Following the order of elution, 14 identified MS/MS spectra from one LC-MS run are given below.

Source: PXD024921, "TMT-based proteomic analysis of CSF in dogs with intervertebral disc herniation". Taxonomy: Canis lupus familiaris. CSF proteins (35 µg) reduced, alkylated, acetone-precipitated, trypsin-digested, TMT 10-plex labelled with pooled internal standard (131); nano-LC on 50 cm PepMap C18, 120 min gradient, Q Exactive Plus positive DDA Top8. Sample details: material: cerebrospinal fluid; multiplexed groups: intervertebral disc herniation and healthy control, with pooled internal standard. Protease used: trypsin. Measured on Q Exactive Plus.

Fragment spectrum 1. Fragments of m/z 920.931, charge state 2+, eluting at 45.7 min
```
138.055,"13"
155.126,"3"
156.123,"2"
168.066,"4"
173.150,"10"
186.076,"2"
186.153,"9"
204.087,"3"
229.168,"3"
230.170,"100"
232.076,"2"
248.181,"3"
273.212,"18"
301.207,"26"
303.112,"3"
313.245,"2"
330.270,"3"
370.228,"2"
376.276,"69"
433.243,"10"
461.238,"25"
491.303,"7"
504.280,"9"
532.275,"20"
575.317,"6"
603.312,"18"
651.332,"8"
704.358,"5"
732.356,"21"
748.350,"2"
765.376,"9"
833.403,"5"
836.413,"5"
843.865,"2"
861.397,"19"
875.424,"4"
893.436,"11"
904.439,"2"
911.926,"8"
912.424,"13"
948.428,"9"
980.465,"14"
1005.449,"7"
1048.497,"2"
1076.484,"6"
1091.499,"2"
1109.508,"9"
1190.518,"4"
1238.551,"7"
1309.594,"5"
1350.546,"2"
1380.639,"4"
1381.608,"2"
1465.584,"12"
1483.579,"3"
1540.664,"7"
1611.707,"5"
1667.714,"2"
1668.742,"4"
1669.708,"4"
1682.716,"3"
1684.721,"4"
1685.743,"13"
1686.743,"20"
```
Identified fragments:
| m/z | ion |
|---|---|
| 376.276 | y1 +K[+229.1629] |
| 491.303 | y2 +D |
| 651.332 | y3 +C[+57.0215] |
| 765.376 | y4 +N |
| 836.413 | y5 +A |
| 893.436 | y6 +G |
| 980.465 | y7 +S |
| 1109.508 | y8 +E |
| 1238.551 | y9 +E |
| 1309.594 | y10 +A |
| 1540.664 | y12 +C[+57.0215]A |
| 301.207 | b1 +[+229.1629]-A |
| 461.238 | b2 +C[+57.0215] |
| 532.275 | b3 +A |
| 603.312 | b4 +A |
| 732.356 | b5 +E |
| 861.397 | b6 +E |
| 948.428 | b7 +S |
| 1005.449 | b8 +G |
| 1076.484 | b9 +A |
| 1465.584 | b12 +NC[+57.0215]D |
| 748.350 | y4-17 |
| 875.424 | y6-18 |
| 1091.499 | y8-18 |
| 273.212 | a1 |
| 433.243 | a2 |
| 504.280 | a3 |
| 575.317 | a4 |
| 704.358 | a5 |
| 833.403 | a6 |
| 1048.497 | a9 |
| 911.926 | precursor-18(2+) |
| 912.424 | precursor-17(2+) |
| 232.076 | internal-C[+57.0215]A |
| 303.112 | internal-C[+57.0215]AA |
| 230.170 | whole tag |
Top candidate: [+229.1629]-AC[+57.0215]AAEESGANC[+57.0215]DK[+229.1629], 99%

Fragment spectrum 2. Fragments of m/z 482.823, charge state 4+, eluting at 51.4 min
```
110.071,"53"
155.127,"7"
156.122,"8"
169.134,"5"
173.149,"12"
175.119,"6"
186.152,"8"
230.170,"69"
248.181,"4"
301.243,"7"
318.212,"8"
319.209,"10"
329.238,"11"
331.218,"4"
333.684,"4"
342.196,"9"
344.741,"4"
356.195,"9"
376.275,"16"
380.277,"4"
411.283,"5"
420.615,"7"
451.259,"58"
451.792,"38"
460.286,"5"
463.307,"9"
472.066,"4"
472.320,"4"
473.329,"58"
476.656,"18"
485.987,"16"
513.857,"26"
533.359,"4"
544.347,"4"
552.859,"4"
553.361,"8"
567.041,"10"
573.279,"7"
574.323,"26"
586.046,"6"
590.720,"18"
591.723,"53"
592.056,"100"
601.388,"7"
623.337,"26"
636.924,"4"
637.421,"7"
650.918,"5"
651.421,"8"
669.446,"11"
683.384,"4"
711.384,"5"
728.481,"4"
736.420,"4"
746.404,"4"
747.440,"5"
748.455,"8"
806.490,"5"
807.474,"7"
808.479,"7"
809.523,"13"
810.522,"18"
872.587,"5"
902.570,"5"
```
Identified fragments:
| m/z | ion |
|---|---|
| 376.275 | y1 +K[+229.1629] |
| 473.329 | y2 +P |
| 669.446 | y4 +PV |
| 513.857 | y5(2+) +K[+229.1629] |
| 533.359 | y8(3+) +K[+229.1629]VD |
| 331.218 | b1 +[+229.1629]-T |
| 344.741 | b2(2+) +K[+229.1629] |
| 902.570 | b4 +VD |
| 451.792 | b4(2+) |
| 420.615 | b5(3+) +K[+229.1629] |
| 728.481 | b7(2+) +PV |
| 485.987 | b7(3+) |
| 230.170 | whole tag |
Top candidate: [+229.1629]-TK[+229.1629]VDK[+229.1629]PVPK[+229.1629], 99%

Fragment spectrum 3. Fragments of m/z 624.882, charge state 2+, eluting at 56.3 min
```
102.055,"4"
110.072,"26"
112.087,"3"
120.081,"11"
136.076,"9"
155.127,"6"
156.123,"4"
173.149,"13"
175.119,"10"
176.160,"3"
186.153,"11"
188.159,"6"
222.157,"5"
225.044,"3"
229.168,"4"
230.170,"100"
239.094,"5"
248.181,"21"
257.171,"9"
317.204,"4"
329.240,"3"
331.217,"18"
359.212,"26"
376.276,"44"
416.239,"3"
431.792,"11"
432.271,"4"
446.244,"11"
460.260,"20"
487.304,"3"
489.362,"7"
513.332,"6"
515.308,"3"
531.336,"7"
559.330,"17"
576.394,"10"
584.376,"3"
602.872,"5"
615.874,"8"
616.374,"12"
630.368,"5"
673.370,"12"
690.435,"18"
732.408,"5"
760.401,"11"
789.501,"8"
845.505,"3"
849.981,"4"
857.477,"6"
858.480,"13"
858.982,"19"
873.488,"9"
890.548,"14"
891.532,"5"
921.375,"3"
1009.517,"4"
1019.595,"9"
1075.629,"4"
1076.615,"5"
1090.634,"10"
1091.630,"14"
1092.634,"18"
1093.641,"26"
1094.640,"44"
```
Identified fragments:
| m/z | ion |
|---|---|
| 376.276 | y1 +K[+229.1629] |
| 489.362 | y2 +L |
| 576.394 | y3 +S |
| 690.435 | y4 +N |
| 789.501 | y5 +V |
| 890.548 | y6 +T |
| 359.212 | b1 +[+229.1629]-E |
| 460.260 | b2 +T |
| 559.330 | b3 +V |
| 673.370 | b4 +N |
| 760.401 | b5 +S |
| 873.488 | b6 +L |
| 331.217 | a1 |
| 432.271 | a2 |
| 531.336 | a3 |
| 732.408 | a5 |
| 615.874 | precursor-18(2+) |
| 616.374 | precursor-17(2+) |
| 102.055 | immonium E |
| 230.170 | whole tag |
Top candidate: [+229.1629]-ETVNSLK[+229.1629], 99%

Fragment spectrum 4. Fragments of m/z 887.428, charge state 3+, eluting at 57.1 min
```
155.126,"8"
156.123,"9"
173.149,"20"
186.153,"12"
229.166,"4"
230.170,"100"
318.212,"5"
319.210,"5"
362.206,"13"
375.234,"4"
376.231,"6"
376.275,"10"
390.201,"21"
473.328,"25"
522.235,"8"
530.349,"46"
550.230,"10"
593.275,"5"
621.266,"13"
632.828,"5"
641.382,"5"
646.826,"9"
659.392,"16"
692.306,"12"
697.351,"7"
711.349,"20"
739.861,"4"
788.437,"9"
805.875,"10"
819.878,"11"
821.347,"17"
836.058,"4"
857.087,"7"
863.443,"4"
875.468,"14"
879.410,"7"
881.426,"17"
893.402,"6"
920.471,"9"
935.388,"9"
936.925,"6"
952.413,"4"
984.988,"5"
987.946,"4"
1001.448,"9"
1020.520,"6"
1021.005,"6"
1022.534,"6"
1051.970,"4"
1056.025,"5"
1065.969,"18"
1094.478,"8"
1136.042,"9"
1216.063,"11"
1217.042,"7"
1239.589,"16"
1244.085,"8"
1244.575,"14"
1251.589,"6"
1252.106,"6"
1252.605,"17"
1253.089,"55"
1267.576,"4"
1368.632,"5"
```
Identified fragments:
| m/z | ion |
|---|---|
| 376.275 | y1 +K[+229.1629] |
| 473.328 | y2 +P |
| 530.349 | y3 +G |
| 659.392 | y4 +E |
| 788.437 | y5 +E |
| 875.468 | y6 +S |
| 1022.534 | y7 +F |
| 1239.589 | y9 +GC[+57.0215] |
| 1368.632 | y10 +E |
| 863.443 | y11(2+) +K[+229.1629] |
| 920.471 | y12(2+) +N |
| 984.988 | y13(2+) +E |
| 1020.520 | y14(2+) +A |
| 1056.025 | y15(2+) +A |
| 1136.042 | y16(2+) +C[+57.0215] |
| 390.201 | b1 +[+229.1629]-C[+57.0215] |
| 550.230 | b2 +C[+57.0215] |
| 621.266 | b3 +A |
| 692.306 | b4 +A |
| 821.347 | b5 +E |
| 935.388 | b6 +N |
| 646.826 | b7(2+) +K[+229.1629] |
| 711.349 | b8(2+) +E |
| 739.861 | b9(2+) +G |
| 819.878 | b10(2+) +C[+57.0215] |
| 893.402 | b11(2+) +F |
| 936.925 | b12(2+) +S |
| 1001.448 | b13(2+) +E |
| 1065.969 | b14(2+) +E |
| 1094.478 | b15(2+) +G |
| 641.382 | y4-18 |
| 362.206 | a1 |
| 522.235 | a2 |
| 593.275 | a3 |
| 881.426 | precursor-18(3+) |
| 230.170 | whole tag |
Top candidate: [+229.1629]-C[+57.0215]C[+57.0215]AAENK[+229.1629]EGC[+57.0215]FSEEGPK[+229.1629], 99%

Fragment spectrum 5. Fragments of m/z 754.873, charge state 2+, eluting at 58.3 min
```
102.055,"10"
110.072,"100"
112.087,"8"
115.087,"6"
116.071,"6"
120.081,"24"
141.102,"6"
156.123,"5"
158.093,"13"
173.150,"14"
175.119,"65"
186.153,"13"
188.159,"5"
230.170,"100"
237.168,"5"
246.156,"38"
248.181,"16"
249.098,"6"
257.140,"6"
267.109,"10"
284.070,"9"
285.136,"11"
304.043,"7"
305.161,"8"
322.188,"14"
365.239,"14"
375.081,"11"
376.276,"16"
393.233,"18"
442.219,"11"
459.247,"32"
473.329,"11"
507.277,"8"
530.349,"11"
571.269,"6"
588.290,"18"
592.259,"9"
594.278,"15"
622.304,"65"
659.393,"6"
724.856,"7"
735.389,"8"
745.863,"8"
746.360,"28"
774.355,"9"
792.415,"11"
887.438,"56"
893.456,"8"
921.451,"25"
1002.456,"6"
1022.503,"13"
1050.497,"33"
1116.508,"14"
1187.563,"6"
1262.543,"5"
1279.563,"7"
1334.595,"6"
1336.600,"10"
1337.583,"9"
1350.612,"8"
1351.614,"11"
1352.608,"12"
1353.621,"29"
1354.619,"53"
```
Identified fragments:
| m/z | ion |
|---|---|
| 175.119 | y1 +R |
| 322.188 | y2 +F |
| 459.247 | y3 +H |
| 588.290 | y4 +E |
| 774.355 | y6 +GE |
| 887.438 | y7 +L |
| 1116.508 | y9 +ND |
| 393.233 | b1 +[+229.1629]-Y |
| 507.277 | b2 +N |
| 622.304 | b3 +D |
| 735.389 | b4 +L |
| 792.415 | b5 +G |
| 921.451 | b6 +E |
| 1050.497 | b7 +E |
| 1187.563 | b8 +H |
| 594.278 | b8(2+) |
| 158.093 | y1-17 |
| 305.161 | y2-17 |
| 442.219 | y3-17 |
| 365.239 | a1 |
| 893.456 | a6 |
| 1022.503 | a7 |
| 745.863 | precursor-18(2+) |
| 746.360 | precursor-17(2+) |
| 249.098 | internal-EH-18 |
| 257.140 | internal-HF-28 |
| 267.109 | internal-EH |
| 285.136 | internal-HF |
| 102.055 | immonium E |
| 110.072 | immonium H |
| 112.087 | immonium R-17 |
| 120.081 | immonium F |
| 230.170 | whole tag |
Top candidate: [+229.1629]-YNDLGEEHFR, 99%

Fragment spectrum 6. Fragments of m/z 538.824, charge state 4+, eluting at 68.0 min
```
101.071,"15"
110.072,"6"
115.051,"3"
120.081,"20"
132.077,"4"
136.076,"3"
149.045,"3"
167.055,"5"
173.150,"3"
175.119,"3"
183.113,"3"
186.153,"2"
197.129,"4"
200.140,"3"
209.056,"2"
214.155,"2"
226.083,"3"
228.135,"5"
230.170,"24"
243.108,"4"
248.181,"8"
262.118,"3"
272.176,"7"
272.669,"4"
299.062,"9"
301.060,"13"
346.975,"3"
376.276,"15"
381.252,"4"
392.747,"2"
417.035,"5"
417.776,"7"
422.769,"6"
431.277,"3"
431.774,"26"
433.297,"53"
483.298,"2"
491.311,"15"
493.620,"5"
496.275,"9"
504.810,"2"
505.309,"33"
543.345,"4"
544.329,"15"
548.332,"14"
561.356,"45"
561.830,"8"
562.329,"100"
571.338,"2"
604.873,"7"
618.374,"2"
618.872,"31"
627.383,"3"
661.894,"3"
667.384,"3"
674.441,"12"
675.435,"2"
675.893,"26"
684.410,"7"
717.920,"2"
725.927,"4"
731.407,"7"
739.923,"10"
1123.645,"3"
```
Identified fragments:
| m/z | ion |
|---|---|
| 376.276 | y1 +K[+229.1629] |
| 433.297 | y2 +G |
| 561.356 | y3 +Q |
| 674.441 | y4 +L |
| 381.252 | b3(2+) +[+229.1629]-K[+229.1629]SS |
| 431.774 | b4(2+) +T |
| 505.309 | b5(2+) +F |
| 1123.645 | b6 +N |
| 562.329 | b6(2+) |
| 618.872 | b7(2+) +L |
| 675.893 | b8(2+) +N |
| 739.923 | b9(2+) +Q |
| 543.345 | y3-18 |
| 544.329 | y3-17 |
| 272.669 | y3-17(2+) |
| 422.769 | b4-18(2+) |
| 667.384 | b8-17(2+) |
| 731.407 | b9-17(2+) |
| 200.140 | internal-NL-28 |
| 228.135 | internal-NL |
| 243.108 | internal-NQ |
| 262.118 | internal-FN |
| 101.071 | immonium Q |
| 120.081 | immonium F |
| 230.170 | whole tag |
Top candidate: [+229.1629]-K[+229.1629]SSTFNLNQLQGK[+229.1629], 99%

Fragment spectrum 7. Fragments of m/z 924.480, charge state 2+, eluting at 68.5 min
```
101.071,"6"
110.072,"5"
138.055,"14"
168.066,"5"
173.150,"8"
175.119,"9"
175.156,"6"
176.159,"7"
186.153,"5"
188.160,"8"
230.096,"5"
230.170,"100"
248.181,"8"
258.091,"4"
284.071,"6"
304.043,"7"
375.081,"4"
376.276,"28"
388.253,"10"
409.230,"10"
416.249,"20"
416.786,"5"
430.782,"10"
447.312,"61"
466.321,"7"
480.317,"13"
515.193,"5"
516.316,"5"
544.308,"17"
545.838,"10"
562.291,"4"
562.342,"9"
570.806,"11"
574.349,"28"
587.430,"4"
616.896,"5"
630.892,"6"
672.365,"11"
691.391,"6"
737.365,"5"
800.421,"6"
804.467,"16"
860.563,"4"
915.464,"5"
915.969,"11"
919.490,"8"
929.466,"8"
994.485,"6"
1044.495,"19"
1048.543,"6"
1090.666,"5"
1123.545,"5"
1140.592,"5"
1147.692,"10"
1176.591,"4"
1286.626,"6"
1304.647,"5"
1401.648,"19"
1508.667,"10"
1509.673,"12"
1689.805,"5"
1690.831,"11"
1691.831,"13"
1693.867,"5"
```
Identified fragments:
| m/z | ion |
|---|---|
| 376.276 | y1 +K[+229.1629] |
| 447.312 | y2 +A |
| 562.342 | y3 +D |
| 691.391 | y4 +E |
| 804.467 | y5 +L |
| 919.490 | y6 +D |
| 1048.543 | y7 +E |
| 1176.591 | y8 +Q |
| 1304.647 | y9 +Q |
| 416.249 | b1 +[+229.1629]-W |
| 544.308 | b2 +Q |
| 672.365 | b3 +Q |
| 800.421 | b4 +Q |
| 929.466 | b5 +E |
| 1044.495 | b6 +D |
| 1286.626 | b8 +LE |
| 1401.648 | b9 +D |
| 388.253 | a1 |
| 516.316 | a2 |
| 915.464 | precursor-18(2+) |
| 915.969 | precursor-17(2+) |
| 101.071 | immonium Q |
| 230.170 | whole tag |
Top candidate: [+229.1629]-WQQQEDLEDAK[+229.1629], 99%

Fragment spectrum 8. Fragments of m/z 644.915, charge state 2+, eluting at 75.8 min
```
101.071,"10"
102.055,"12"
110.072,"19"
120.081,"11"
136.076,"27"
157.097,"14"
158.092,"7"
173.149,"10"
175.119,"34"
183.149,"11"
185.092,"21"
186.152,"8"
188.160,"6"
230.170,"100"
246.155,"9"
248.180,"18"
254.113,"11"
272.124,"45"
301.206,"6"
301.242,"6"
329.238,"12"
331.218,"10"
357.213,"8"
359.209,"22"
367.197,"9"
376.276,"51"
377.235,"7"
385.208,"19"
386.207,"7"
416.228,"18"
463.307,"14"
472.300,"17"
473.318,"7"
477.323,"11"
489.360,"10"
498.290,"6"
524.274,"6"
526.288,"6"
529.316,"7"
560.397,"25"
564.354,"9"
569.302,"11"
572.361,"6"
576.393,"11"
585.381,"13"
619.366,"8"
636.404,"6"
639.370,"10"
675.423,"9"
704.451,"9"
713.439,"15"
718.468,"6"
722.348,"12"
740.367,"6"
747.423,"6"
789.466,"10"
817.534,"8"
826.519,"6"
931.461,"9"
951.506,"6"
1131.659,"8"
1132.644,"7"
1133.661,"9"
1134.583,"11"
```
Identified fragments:
| m/z | ion |
|---|---|
| 376.276 | y1 +K[+229.1629] |
| 463.307 | y2 +S |
| 576.393 | y3 +L |
| 704.451 | y4 +Q |
| 817.534 | y5 +L |
| 359.209 | b1 +[+229.1629]-E |
| 472.300 | b2 +L |
| 585.381 | b3 +L |
| 713.439 | b4 +Q |
| 826.519 | b5 +L |
| 331.218 | a1 |
| 636.404 | precursor-17(2+) |
| 101.071 | immonium Q |
| 102.055 | immonium E |
| 230.170 | whole tag |
Top candidate: [+229.1629]-ELLQLSK[+229.1629], 98%

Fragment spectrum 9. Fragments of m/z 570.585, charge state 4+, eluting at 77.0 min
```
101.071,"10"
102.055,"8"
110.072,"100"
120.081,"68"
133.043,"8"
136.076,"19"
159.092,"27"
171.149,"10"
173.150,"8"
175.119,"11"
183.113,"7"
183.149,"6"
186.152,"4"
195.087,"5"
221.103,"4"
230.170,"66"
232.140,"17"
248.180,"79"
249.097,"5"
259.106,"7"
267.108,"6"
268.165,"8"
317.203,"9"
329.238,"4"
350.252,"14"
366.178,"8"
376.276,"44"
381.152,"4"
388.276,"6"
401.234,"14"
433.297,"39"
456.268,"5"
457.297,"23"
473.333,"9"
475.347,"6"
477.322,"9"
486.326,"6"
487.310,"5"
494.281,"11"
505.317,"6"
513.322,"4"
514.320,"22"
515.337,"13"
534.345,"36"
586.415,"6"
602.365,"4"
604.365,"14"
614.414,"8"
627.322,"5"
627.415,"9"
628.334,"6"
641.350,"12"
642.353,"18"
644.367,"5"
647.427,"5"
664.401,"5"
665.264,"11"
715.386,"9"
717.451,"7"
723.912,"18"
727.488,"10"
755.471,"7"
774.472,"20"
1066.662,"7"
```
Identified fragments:
| m/z | ion |
|---|---|
| 376.276 | y1 +K[+229.1629] |
| 433.297 | y2 +G |
| 534.345 | y3 +T |
| 647.427 | y4 +L |
| 329.238 | b1 +[+229.1629]-V |
| 515.337 | b3 +VS |
| 614.414 | b4 +V |
| 727.488 | b5 +L |
| 1066.662 | b8 +PIE |
| 602.365 | b9(2+) +H |
| 723.912 | b11(2+) +QD |
| 715.386 | b11-17(2+) |
| 381.152 | internal-HQD |
| 101.071 | immonium Q |
| 102.055 | immonium E |
| 110.072 | immonium H |
| 159.092 | immonium W |
| 230.170 | whole tag |
Top candidate: [+229.1629]-VVSVLPIEHQDWLTGK[+229.1629], 99%

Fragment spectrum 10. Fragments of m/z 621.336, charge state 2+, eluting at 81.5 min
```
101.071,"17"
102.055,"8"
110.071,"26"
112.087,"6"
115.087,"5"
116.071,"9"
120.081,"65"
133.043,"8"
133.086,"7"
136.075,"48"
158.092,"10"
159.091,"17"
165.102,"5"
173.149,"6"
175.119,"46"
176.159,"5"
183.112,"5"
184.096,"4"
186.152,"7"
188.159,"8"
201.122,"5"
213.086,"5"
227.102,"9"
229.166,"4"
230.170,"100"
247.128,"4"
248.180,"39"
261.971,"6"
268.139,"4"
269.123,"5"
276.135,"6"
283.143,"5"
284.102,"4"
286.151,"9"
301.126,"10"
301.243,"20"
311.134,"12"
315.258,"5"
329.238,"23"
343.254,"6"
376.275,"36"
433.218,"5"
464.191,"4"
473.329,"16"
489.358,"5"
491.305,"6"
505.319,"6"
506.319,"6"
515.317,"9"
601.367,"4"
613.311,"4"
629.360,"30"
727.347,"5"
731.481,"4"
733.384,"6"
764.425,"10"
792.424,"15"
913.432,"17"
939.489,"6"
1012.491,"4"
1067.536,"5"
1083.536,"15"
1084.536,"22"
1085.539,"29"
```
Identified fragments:
| m/z | ion |
|---|---|
| 175.119 | y1 +R |
| 613.311 | y4 +YFQ |
| 727.347 | y5 +N |
| 913.432 | y6 +W |
| 329.238 | b1 +[+229.1629]-V |
| 515.317 | b2 +W |
| 629.360 | b3 +N |
| 792.424 | b4 +Y |
| 939.489 | b5 +F |
| 1067.536 | b6 +Q |
| 158.092 | y1-17 |
| 286.151 | y2-17 |
| 433.218 | y3-17 |
| 301.243 | a1 |
| 601.367 | a3 |
| 764.425 | a4 |
| 464.191 | internal-WNY |
| 101.071 | immonium Q |
| 112.087 | immonium R-17 |
| 120.081 | immonium F |
| 136.075 | immonium Y |
| 159.091 | immonium W |
| 230.170 | whole tag |
Top candidate: [+229.1629]-VWNYFQR, 99%

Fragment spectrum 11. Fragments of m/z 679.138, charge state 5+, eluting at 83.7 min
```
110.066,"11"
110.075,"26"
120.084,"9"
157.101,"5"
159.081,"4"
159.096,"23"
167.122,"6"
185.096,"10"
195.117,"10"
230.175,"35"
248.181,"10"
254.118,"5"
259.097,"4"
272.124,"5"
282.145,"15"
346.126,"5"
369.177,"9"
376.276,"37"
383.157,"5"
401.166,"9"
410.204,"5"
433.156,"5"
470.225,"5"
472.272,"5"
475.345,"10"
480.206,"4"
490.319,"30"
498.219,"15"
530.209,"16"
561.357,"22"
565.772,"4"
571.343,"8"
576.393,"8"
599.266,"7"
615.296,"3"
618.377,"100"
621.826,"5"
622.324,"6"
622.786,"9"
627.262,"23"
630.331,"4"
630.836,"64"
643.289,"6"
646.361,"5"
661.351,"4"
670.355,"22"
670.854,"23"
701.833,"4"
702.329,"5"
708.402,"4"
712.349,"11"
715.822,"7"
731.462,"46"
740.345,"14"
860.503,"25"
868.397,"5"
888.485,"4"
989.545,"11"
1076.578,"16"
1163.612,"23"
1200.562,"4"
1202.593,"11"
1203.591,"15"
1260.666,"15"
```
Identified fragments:
| m/z | ion |
|---|---|
| 376.276 | y1 +K[+229.1629] |
| 475.345 | y2 +V |
| 576.393 | y3 +T |
| 646.361 | y9(2+) |
| 888.485 | y13(2+) |
| 472.272 | b2 +[+229.1629]-QN |
| 571.343 | b3 +V |
| 708.402 | b4 +H |
| 565.772 | b7(2+) +C[+57.0215]FD |
| 622.786 | b8(2+) +N |
| 715.822 | b9(2+) +W |
Top candidate: [+229.1629]-QNVHC[+57.0215]FDNWWLEELHNQAQHTVK[+229.1629], 90%

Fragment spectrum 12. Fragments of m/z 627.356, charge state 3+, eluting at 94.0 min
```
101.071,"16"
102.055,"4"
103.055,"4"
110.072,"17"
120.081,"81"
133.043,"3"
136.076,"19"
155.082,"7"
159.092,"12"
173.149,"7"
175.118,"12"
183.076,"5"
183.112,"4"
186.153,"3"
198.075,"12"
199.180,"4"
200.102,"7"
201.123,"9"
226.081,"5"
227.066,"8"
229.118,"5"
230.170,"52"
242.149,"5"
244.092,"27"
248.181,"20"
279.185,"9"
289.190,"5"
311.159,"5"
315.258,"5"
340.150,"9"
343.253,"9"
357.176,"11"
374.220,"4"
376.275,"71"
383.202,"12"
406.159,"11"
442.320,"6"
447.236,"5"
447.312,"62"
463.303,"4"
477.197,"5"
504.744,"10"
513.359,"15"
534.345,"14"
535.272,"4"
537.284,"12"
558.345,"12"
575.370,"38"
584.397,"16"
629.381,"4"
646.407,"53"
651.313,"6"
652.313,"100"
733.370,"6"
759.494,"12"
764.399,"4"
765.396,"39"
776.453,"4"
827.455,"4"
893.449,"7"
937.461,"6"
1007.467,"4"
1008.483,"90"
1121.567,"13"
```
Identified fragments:
| m/z | ion |
|---|---|
| 376.275 | y1 +K[+229.1629] |
| 447.312 | y2 +A |
| 575.370 | y3 +Q |
| 646.407 | y4 +A |
| 759.494 | y5 +L |
| 374.220 | b2 +[+229.1629]-GS |
| 537.284 | b3 +Y |
| 652.313 | b4 +D |
| 765.396 | b5 +L |
| 893.449 | b6 +Q |
| 1008.483 | b7 +D |
| 1121.567 | b8 +L |
| 629.381 | y4-17 |
| 200.102 | internal-AQ |
| 201.123 | internal-DL-28 |
| 229.118 | internal-DL |
| 242.149 | internal-LQ |
| 244.092 | internal-QD |
| 357.176 | internal-DLQ |
| 101.071 | immonium Q |
| 136.076 | immonium Y |
| 230.170 | whole tag |
Top candidate: [+229.1629]-GSYDLQDLLAQAK[+229.1629], 99%

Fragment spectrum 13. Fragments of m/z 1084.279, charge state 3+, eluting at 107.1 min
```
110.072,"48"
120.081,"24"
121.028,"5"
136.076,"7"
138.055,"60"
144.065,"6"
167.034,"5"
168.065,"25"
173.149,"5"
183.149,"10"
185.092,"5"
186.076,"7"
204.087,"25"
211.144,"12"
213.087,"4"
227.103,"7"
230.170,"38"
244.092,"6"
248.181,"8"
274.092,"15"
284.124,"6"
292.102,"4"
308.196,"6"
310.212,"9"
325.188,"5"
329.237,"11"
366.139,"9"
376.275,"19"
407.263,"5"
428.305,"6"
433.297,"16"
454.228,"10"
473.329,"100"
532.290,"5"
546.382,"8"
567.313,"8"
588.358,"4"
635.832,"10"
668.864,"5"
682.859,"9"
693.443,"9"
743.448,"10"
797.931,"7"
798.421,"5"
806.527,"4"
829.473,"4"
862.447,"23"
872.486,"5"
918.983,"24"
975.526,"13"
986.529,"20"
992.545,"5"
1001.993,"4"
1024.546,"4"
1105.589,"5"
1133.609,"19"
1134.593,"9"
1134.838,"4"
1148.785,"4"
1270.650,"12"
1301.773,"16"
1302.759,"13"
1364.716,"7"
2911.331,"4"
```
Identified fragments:
| m/z | ion |
|---|---|
| 376.275 | y1 +K[+229.1629] |
| 473.329 | y2 +P |
| 588.358 | y3 +D |
| 992.545 | y6 +YIQ |
| 1301.773 | y9 +PLV |
| 329.237 | b1 +[+229.1629]-V |
| 428.305 | b2 +V |
| 743.448 | b5 +SLD |
| 872.486 | b6 +E |
| 986.529 | b7 +N |
| 1133.609 | b8 +F |
| 1270.650 | b9 +H |
| 635.832 | b9(2+) |
| 797.931 | b12(2+) +PLN |
| 862.447 | b13(2+) +E |
| 918.983 | b14(2+) +L |
| 975.526 | b15(2+) +I |
| 183.149 | internal-PL-28 |
| 185.092 | internal-DP-28 |
| 211.144 | internal-PL |
| 213.087 | internal-DP |
| 244.092 | internal-EN |
| 310.212 | internal-PLV |
| 325.188 | internal-PLN |
| 454.228 | internal-PLNE |
| 567.313 | internal-PLNEL |
| 110.072 | immonium H |
| 120.081 | immonium F |
| 136.076 | immonium Y |
| 230.170 | whole tag |
Top candidate: [+229.1629]-VVSLDENFHPLNELIPLVYIQDPK[+229.1629], 99%

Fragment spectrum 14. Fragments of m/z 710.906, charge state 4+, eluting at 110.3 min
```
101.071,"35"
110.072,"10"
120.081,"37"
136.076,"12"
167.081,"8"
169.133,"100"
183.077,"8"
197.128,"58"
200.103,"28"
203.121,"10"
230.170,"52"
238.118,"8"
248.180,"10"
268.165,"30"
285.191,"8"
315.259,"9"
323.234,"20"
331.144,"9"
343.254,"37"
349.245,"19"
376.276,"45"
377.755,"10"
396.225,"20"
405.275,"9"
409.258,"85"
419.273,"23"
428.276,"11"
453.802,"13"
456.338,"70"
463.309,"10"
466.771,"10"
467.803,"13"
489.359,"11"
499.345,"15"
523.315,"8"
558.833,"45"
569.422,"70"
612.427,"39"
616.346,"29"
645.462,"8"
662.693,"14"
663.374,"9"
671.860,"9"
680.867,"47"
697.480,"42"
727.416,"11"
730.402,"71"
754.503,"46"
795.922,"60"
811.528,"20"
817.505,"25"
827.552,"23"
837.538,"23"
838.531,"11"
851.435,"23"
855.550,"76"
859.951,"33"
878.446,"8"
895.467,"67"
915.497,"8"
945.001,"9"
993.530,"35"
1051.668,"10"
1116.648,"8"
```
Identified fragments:
| m/z | ion |
|---|---|
| 376.276 | y1 +K[+229.1629] |
| 489.359 | y2 +L |
| 645.462 | y3 +R |
| 323.234 | y3(2+) |
| 817.505 | y5 +GD |
| 409.258 | y5(2+) |
| 466.771 | y6(2+) +D |
| 523.315 | y7(2+) +I |
| 1116.648 | y8 +A |
| 558.833 | y8(2+) |
| 616.346 | y9(2+) +D |
| 680.867 | y10(2+) +E |
| 730.402 | y11(2+) +V |
| 795.922 | y12(2+) +M |
| 859.951 | y13(2+) +Q |
| 895.467 | y14(2+) +A |
| 945.001 | y15(2+) +V |
| 993.530 | y16(2+) +P |
| 662.693 | y16(3+) |
| 343.254 | b1 +[+229.1629]-I |
| 456.338 | b2 +L |
| 569.422 | b3 +L |
| 697.480 | b4 +Q |
| 754.503 | b5 +G |
| 855.550 | b6 +T |
| 1051.668 | b8 +PV |
| 671.860 | y10-18(2+) |
| 851.435 | y13-17(2+) |
| 837.538 | b6-18 |
| 838.531 | b6-17 |
| 315.259 | a1 |
| 827.552 | a6 |
| 169.133 | internal-PV-28 |
| 197.128 | internal-PV |
| 200.103 | internal-AQ |
| 268.165 | internal-PVA |
| 331.144 | internal-AQM |
| 396.225 | internal-PVAQ |
| 101.071 | immonium Q |
| 230.170 | whole tag |
Top candidate: [+229.1629]-ILLQGTPVAQMVEDAIDGDRLK[+229.1629], 99%